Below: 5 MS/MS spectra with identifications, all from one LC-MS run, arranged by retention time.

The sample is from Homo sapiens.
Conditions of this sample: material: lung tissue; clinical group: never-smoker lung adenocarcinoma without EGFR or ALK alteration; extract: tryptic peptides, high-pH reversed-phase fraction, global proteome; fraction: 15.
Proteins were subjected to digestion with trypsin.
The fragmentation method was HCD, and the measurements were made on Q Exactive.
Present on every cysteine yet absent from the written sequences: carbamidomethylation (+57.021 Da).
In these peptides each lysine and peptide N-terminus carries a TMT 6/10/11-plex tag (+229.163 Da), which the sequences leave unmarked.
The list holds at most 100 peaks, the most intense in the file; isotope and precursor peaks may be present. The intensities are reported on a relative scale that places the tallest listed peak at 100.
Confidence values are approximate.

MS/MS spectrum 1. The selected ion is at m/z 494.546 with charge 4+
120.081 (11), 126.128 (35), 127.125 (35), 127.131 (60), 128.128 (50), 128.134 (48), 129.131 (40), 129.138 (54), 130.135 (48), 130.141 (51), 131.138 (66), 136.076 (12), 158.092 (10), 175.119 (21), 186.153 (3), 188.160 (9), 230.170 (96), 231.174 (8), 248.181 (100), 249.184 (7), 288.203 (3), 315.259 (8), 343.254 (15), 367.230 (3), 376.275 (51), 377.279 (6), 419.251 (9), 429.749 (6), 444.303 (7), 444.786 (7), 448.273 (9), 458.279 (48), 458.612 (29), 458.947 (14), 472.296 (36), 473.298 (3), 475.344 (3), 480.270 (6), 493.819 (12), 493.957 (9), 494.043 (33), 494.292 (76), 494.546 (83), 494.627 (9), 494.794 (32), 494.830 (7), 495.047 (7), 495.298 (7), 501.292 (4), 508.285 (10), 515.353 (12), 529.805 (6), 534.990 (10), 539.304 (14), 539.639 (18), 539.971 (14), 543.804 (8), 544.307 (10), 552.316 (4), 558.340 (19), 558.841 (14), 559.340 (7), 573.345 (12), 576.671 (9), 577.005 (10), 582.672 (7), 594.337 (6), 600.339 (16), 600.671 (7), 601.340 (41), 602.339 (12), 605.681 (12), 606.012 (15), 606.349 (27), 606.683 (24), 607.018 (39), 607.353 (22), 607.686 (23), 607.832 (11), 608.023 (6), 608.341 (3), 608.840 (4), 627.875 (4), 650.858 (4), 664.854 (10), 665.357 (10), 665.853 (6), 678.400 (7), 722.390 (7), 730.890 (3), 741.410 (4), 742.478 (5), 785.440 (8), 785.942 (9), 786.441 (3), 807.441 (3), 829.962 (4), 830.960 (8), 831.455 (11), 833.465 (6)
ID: LEETREVQNLRK as its M+2 isotope, probability 99%
Modifications: only the fixed ones
Precursor neutral mass: 1974.155 Da (M+2 peak)
Order not shown by the fragments: T4-R5, E6-V7, L10-R11
Fragment matches: 126.128 -> reporter ion, 127.125 -> reporter ion, 127.131 -> reporter ion, 128.128 -> reporter ion, 128.134 -> reporter ion, 129.131 -> reporter ion, 129.138 -> reporter ion, 130.135 -> reporter ion, 130.141 -> reporter ion, 131.138 -> reporter ion, 230.170 -> intact tag, 231.174 -> intact tag+i, 315.259 -> a1, 343.254 -> b1, 376.275 -> y1, 377.279 -> y1+i, 429.749 -> b5^2, 444.303 -> a2, 458.279 -> y9^3, 458.612 -> y9^3+i, 458.947 -> y9^3+2i, 472.296 -> b2, 473.298 -> b2+i, 494.043 -> precursor^4, 494.292 -> precursor^4+i, 494.546 -> precursor^4+2i, 494.794 -> precursor^4+3i, 501.292 -> y10^3, 515.353 -> y2-NH3, 543.804 -> b7^2, 544.307 -> y11^3, 558.340 -> y7^2, 558.841 -> y7^2+i, 559.340 -> y7^2+2i, 573.345 -> a3, 601.340 -> b3, 602.339 -> b3+i, 607.832 -> b8^2, 627.875 -> y8-NH3^2, 664.854 -> b9^2, 665.357 -> b9^2+i, 665.853 -> b9^2+2i, 678.400 -> y9-NH3^2, 742.478 -> y4-NH3, 807.441 -> y11-NH3^2

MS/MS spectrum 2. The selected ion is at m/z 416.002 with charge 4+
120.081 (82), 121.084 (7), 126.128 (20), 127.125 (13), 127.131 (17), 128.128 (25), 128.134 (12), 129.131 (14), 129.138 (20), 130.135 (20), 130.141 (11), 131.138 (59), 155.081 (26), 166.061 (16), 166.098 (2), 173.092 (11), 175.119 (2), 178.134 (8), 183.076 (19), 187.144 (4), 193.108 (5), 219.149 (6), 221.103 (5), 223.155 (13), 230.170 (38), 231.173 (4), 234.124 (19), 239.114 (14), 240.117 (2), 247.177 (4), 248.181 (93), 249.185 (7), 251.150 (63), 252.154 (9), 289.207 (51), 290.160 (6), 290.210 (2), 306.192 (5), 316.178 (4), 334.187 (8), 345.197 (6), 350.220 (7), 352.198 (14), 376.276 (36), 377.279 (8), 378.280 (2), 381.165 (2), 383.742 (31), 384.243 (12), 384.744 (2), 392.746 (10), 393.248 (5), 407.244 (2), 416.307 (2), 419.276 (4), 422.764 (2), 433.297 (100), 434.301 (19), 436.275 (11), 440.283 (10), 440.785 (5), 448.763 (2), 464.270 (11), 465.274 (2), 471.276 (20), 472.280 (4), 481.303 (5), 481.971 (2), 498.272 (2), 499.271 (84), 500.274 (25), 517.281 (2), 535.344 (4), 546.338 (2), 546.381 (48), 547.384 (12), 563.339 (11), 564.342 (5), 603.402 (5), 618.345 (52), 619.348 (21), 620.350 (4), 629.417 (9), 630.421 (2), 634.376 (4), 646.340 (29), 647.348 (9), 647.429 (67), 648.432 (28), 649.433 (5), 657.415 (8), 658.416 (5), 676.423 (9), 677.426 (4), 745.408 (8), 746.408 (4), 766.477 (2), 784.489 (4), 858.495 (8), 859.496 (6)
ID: EASFVLHTIGK as its M+1 isotope, probability 99%
Modifications: only the fixed ones
Precursor neutral mass: 1659.979 Da (M+1 peak)
Order not shown by the fragments: E1-S3, F4-L6
Fragment matches: 120.081 -> Imm-F, 121.084 -> Imm-F+i, 126.128 -> reporter ion, 127.125 -> reporter ion, 127.131 -> reporter ion, 128.128 -> reporter ion, 128.134 -> reporter ion, 129.131 -> reporter ion, 129.138 -> reporter ion, 130.135 -> reporter ion, 130.141 -> reporter ion, 131.138 -> reporter ion, 221.103 -> internal-HT-H2O, 223.155 -> internal-LH-CO, 230.170 -> intact tag, 231.173 -> intact tag+i, 239.114 -> internal-HT, 240.117 -> internal-HT+i, 251.150 -> internal-LH, 252.154 -> internal-LH+i, 334.187 -> internal-LHT-H2O, 350.220 -> internal-VLH, 352.198 -> internal-LHT, 376.276 -> y1, 377.279 -> y1+i, 378.280 -> y1+2i, 383.742 -> y5-H2O^2, 384.243 -> y5-H2O^2+i, 384.744 -> y5-H2O^2+2i, 392.746 -> y5^2, 393.248 -> y5^2+i, 433.297 -> y2, 434.301 -> y2+i, 440.283 -> y6-H2O^2, 440.785 -> y6-H2O^2+i, 499.271 -> b3-H2O, 500.274 -> b3-H2O+i, 517.281 -> b3, 546.381 -> y3, 547.384 -> y3+i, 629.417 -> y4-H2O, 630.421 -> y4-H2O+i, 646.340 -> b4-H2O, 647.348 -> b4-H2O+i, 647.429 -> y4, 648.432 -> y4+i, 649.433 -> y4+2i, 745.408 -> b5-H2O, 746.408 -> b5-H2O+i, 766.477 -> y5-H2O, 784.489 -> y5, 858.495 -> b6-H2O, 859.496 -> b6-H2O+i

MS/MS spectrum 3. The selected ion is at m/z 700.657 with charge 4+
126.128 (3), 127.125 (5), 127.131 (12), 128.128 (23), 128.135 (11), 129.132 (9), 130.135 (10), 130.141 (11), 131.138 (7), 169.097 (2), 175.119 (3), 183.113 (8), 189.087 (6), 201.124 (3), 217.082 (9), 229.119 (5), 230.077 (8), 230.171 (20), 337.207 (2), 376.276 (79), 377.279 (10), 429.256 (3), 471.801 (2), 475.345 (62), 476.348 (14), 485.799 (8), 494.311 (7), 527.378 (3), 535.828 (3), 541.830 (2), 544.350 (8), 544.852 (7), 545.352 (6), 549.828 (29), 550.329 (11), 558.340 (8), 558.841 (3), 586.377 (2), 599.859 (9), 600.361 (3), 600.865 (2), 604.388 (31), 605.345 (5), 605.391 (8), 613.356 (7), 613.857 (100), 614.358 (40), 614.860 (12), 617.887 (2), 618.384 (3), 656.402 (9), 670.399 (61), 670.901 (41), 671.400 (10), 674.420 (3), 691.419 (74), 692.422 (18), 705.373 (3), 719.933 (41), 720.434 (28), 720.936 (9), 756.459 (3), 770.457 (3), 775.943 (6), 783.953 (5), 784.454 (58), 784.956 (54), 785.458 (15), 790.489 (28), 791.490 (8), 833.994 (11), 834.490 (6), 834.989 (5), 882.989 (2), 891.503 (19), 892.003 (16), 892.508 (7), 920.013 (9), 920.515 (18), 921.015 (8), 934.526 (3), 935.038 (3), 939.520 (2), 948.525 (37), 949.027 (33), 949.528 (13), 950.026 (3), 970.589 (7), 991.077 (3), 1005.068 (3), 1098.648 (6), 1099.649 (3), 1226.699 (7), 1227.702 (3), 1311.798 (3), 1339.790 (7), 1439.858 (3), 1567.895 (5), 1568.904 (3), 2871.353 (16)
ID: RQIETLQQLVEVDGGIVSEVK as its M+1 isotope, probability 99%
Modifications: only the fixed ones
Precursor neutral mass: 2798.599 Da (M+1 peak)
Order not shown by the fragments: R1-E4
Fragment matches: 126.128 -> reporter ion, 127.125 -> reporter ion, 127.131 -> reporter ion, 128.128 -> reporter ion, 128.135 -> reporter ion, 129.132 -> reporter ion, 130.135 -> reporter ion, 130.141 -> reporter ion, 131.138 -> reporter ion, 189.087 -> internal-SE-CO, 201.124 -> internal-VE-CO, 217.082 -> internal-SE, 229.119 -> internal-VE, 230.077 -> internal-DGG, 230.171 -> intact tag, 337.207 -> y4-H2O^2, 376.276 -> y1, 377.279 -> y1+i, 429.256 -> b5^2, 475.345 -> y2, 476.348 -> y2+i, 485.799 -> b6^2, 549.828 -> b7^2, 550.329 -> b7^2+i, 586.377 -> y3-H2O, 604.388 -> y3, 605.345 -> b8-NH3^2, 605.391 -> y3+i, 613.857 -> b8^2, 614.358 -> b8^2+i, 614.860 -> b8^2+2i, 670.399 -> b9^2, 670.901 -> b9^2+i, 671.400 -> b9^2+2i, 691.419 -> y4, 692.422 -> y4+i, 719.933 -> b10^2, 720.434 -> b10^2+i, 720.936 -> b10^2+2i, 756.459 -> b4, 775.943 -> b11-NH3^2, 784.454 -> b11^2, 784.956 -> b11^2+i, 785.458 -> b11^2+2i, 790.489 -> y5, 791.490 -> y5+i, 833.994 -> b12^2, 834.490 -> b12^2+i, 834.989 -> b12^2+2i, 882.989 -> b13-NH3^2, 891.503 -> b13^2, 892.003 -> b13^2+i, 892.508 -> b13^2+2i, 920.013 -> b14^2, 920.515 -> b14^2+i, 921.015 -> b14^2+2i, 939.520 -> b15-H2O^2, 948.525 -> b15^2, 949.027 -> b15^2+i, 949.528 -> b15^2+2i, 950.026 -> b15^2+3i, 970.589 -> b6, 1005.068 -> b16^2, 1098.648 -> b7, 1099.649 -> b7+i, 1226.699 -> b8, 1227.702 -> b8+i, 1311.798 -> a9, 1339.790 -> b9, 1567.895 -> b11, 1568.904 -> b11+i

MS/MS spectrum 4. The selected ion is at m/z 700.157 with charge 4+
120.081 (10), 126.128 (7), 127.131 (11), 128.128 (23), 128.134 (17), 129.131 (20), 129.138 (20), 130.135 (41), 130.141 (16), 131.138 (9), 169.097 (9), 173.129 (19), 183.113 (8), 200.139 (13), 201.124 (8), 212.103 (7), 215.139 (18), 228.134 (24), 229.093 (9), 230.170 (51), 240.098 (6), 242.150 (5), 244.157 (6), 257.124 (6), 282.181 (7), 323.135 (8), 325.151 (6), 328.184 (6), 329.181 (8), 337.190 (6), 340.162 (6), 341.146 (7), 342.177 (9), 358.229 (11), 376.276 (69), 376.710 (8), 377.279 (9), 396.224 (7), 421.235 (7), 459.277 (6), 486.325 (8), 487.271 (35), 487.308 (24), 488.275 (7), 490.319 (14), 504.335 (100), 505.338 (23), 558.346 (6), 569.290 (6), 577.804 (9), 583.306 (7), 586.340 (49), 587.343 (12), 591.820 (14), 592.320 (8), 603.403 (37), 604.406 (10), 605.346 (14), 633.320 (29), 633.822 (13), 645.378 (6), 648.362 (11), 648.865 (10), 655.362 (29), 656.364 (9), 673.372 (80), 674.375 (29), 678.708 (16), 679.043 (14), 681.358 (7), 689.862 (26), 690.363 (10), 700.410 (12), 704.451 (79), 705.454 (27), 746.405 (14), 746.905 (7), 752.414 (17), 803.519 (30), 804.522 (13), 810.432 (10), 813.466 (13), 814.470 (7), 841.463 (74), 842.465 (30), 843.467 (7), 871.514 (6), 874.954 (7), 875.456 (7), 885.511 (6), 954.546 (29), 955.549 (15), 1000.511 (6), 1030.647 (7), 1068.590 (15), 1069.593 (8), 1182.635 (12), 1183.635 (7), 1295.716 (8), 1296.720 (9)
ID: QEVSPALNNLQQTLNIVTVQK as its M+2 isotope, probability 99%
Modifications: only the fixed ones
Precursor neutral mass: 2796.599 Da (M+2 peak)
Order not shown by the fragments: P5-A6, Q11-L14, N15-I16
Fragment matches: 126.128 -> reporter ion, 127.131 -> reporter ion, 128.128 -> reporter ion, 128.134 -> reporter ion, 129.131 -> reporter ion, 129.138 -> reporter ion, 130.135 -> reporter ion, 130.141 -> reporter ion, 131.138 -> reporter ion, 169.097 -> internal-PA, 173.129 -> internal-VT-CO, 183.113 -> internal-VT-H2O, 200.139 -> internal-LN-CO, 201.124 -> internal-VT, 215.139 -> internal-TL, 228.134 -> internal-LN, 229.093 -> internal-NN, 230.170 -> intact tag, 242.150 -> internal-LQ, 244.157 -> y2-NH3^2, 257.124 -> internal-QQ, 282.181 -> internal-PAL, 329.181 -> internal-TLN, 342.177 -> internal-LNN, 358.229 -> b1, 376.276 -> y1, 377.279 -> y1+i, 396.224 -> internal-PALN, 459.277 -> a2, 486.325 -> y2-H2O, 487.271 -> b2, 487.308 -> y2-NH3, 488.275 -> b2+i, 504.335 -> y2, 505.338 -> y2+i, 558.346 -> a3, 586.340 -> b3, 587.343 -> b3+i, 603.403 -> y3, 604.406 -> y3+i, 645.378 -> a4, 655.362 -> b4-H2O, 656.364 -> b4-H2O+i, 673.372 -> b4, 674.375 -> b4+i, 704.451 -> y4, 705.454 -> y4+i, 752.414 -> b5-H2O, 803.519 -> y5, 804.522 -> y5+i, 813.466 -> a6, 814.470 -> a6+i, 841.463 -> b6, 842.465 -> b6+i, 843.467 -> b6+2i, 954.546 -> b7, 955.549 -> b7+i, 1030.647 -> y7, 1068.590 -> b8, 1069.593 -> b8+i, 1182.635 -> b9, 1183.635 -> b9+i, 1295.716 -> b10, 1296.720 -> b10+i

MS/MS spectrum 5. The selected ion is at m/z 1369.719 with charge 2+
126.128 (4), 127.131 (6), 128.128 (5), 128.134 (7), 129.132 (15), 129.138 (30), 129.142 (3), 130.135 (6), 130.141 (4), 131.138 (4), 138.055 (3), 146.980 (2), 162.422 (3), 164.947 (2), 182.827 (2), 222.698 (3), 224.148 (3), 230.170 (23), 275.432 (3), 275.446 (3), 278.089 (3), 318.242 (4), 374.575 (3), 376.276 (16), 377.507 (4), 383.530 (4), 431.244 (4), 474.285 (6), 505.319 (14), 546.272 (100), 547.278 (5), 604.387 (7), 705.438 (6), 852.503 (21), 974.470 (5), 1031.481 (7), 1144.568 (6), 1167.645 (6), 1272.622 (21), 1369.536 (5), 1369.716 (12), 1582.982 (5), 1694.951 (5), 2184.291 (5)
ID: GGSDPETTGIQIWSEVFTVEK, probability 99%
Modifications: only the fixed ones
Precursor neutral mass: 2737.423 Da
Order not shown by the fragments: G1-S3, P5-T8, I12-W13, S14-V16
Fragment matches: 126.128 -> reporter ion, 127.131 -> reporter ion, 128.128 -> reporter ion, 128.134 -> reporter ion, 129.132 -> reporter ion, 129.138 -> reporter ion, 129.142 -> reporter ion, 130.135 -> reporter ion, 130.141 -> reporter ion, 131.138 -> reporter ion, 230.170 -> intact tag, 376.276 -> y1, 431.244 -> b3, 505.319 -> y2, 546.272 -> b4, 547.278 -> b4+i, 604.387 -> y3, 705.438 -> y4, 852.503 -> y5, 974.470 -> b8, 1031.481 -> b9, 1144.568 -> b10, 1167.645 -> y8, 1272.622 -> b11, 1369.716 -> precursor^2